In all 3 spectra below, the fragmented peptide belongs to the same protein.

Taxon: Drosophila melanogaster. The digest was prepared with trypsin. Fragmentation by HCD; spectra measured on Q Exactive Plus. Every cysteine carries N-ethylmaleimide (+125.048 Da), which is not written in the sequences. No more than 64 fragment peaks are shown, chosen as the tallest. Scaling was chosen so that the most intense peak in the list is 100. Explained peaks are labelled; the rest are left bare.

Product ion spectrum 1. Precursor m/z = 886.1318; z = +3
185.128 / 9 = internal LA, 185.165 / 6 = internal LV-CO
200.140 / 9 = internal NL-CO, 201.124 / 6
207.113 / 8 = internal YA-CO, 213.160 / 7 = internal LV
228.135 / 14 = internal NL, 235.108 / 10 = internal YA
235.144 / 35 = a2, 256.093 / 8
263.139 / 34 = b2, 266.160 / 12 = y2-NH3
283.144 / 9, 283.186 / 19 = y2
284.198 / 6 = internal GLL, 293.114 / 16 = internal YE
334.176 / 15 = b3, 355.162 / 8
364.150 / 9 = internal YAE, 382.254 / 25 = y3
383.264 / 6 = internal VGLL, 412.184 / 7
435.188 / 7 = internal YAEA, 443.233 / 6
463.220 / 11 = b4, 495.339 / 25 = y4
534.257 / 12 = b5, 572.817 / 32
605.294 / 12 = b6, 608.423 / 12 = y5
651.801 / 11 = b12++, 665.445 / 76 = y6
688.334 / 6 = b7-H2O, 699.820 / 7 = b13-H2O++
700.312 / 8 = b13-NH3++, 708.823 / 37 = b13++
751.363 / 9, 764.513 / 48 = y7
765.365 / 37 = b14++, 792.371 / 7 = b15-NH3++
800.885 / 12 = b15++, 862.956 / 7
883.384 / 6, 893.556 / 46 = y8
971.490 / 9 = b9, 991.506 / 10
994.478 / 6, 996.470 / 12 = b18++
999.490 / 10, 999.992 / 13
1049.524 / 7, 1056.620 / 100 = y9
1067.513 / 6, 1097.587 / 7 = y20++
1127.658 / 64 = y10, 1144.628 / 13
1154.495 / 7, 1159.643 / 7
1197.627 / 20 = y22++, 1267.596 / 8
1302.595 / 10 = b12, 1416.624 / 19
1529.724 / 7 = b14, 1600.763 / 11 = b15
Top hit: VYAEAATK[Label:13C(6)15N(2)]EDTDNLAYEVGLLVQK[Label:13C(6)15N(2)] 99%

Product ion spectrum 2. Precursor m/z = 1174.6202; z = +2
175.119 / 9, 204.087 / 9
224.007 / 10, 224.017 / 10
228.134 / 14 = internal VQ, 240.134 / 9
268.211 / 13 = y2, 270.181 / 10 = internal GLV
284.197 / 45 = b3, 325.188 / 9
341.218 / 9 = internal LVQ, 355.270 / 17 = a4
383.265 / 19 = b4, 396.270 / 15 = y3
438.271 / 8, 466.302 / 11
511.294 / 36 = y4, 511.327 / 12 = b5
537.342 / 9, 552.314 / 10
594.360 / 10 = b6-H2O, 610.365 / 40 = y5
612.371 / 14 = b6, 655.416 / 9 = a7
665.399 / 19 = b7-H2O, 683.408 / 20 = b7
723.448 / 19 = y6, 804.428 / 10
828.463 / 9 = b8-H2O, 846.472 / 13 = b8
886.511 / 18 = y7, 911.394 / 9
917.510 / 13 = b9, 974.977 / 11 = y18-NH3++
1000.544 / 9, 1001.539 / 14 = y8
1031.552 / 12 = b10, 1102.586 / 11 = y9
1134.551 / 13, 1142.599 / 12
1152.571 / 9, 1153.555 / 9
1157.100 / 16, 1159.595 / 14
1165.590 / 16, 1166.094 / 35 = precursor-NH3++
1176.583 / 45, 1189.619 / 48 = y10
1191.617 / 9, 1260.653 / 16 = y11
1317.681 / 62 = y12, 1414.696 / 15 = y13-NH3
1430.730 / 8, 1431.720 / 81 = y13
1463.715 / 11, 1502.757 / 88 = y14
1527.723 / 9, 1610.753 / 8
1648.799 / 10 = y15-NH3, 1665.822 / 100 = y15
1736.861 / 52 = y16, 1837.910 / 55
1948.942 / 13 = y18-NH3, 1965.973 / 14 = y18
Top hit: LGLVQTAYANGASTDYIVDQLK[Label:13C(6)15N(2)] 99%

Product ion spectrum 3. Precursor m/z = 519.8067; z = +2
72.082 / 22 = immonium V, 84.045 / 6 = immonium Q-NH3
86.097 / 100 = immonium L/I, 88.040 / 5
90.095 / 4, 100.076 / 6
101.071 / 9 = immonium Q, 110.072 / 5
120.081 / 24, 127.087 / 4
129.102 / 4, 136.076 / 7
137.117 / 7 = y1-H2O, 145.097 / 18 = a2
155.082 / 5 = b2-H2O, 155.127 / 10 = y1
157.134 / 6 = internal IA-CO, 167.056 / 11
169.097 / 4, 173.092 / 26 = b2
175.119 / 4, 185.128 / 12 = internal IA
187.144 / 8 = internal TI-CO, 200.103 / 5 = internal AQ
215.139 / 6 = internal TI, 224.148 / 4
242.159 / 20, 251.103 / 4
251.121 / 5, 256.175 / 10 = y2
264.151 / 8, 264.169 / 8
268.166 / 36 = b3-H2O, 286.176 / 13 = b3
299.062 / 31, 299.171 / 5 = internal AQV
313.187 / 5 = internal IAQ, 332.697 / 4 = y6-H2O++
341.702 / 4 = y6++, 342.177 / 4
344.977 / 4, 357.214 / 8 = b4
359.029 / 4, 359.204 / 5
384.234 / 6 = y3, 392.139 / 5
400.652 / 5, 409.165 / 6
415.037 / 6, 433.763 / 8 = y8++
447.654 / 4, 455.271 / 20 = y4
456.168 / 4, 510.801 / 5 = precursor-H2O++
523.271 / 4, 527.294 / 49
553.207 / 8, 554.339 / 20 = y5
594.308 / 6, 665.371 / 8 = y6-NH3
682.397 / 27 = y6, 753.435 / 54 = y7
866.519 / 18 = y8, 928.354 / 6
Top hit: ATIAQVAQTK[Label:13C(6)15N(2)] 99%

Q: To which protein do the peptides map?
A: Phosphoacetylglucosamine mutase (nst, Q9VTZ4).

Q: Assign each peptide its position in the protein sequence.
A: LGLVQTAYANGASTDYIVDQLK (329-350), ATIAQVAQTK (392-401), VYAEAATKEDTDNLAYEVGLLVQK (508-531).

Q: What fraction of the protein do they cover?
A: 56 of its 549 residues (10%).